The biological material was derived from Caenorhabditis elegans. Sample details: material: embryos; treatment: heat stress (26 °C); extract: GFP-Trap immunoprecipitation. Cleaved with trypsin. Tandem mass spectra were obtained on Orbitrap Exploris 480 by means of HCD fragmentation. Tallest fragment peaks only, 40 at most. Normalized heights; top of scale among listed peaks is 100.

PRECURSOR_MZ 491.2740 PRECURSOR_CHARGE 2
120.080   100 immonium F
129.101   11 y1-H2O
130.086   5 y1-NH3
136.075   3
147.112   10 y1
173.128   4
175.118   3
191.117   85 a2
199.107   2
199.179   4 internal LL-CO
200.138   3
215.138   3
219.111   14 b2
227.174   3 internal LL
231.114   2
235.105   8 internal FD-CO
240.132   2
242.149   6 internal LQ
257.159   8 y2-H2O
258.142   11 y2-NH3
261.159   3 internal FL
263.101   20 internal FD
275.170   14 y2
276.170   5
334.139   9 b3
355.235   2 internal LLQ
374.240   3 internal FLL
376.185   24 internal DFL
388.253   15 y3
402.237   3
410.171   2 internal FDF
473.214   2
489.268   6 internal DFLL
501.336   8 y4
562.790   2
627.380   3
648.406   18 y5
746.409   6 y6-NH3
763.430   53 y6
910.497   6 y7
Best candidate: AFDFLLQK
Assignment confidence: confident
Formula: C48H72N10O12 | Calculated monoisotopic mass: 980.5331 Da | Error: +0.3 ppm | Cleavages seen: 7 of 7 | Protein: FANCD2 (fcd-2, Q9U2H4) | Residues: 177-184